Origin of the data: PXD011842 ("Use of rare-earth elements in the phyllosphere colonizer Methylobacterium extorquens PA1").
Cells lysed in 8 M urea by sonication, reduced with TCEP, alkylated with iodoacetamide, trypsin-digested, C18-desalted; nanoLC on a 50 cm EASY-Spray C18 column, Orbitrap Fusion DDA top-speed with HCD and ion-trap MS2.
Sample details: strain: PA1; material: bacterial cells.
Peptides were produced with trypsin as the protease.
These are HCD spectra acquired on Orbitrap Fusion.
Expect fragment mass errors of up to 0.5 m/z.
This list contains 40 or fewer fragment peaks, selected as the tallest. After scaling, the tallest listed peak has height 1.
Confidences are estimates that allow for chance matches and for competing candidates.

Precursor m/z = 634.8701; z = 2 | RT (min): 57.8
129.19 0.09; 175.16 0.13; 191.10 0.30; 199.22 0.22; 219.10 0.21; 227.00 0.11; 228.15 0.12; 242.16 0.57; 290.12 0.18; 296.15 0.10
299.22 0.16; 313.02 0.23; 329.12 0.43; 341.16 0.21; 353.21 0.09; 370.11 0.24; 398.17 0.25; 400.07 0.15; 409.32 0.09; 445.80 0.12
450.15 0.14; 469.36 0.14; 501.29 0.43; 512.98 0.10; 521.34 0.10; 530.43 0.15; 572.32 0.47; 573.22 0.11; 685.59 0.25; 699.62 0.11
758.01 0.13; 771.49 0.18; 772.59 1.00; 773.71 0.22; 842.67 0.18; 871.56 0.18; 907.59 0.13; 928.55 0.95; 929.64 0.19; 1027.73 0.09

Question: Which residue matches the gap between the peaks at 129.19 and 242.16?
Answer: The peaks are 112.97 apart, matching leucine or isoleucine (L/I) with residue mass 113.08.

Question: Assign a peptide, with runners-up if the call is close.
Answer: AGLVGVSLATAPGR, 99%

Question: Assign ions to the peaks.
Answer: b2 = 129.19; y1 = 175.16; b3 = 242.16; y3 = 329.12; b4 = 341.16; a5 = 370.11; b5 = 398.17; y4 = 400.07; a6 = 469.36; y5 = 501.29; y6 = 572.32; y6 iso1 = 573.22; y7 = 685.59; y8 = 772.59; y8 iso1 = 773.71; y9 = 871.56; y10 = 928.55; y10 iso1 = 929.64; y11 = 1027.73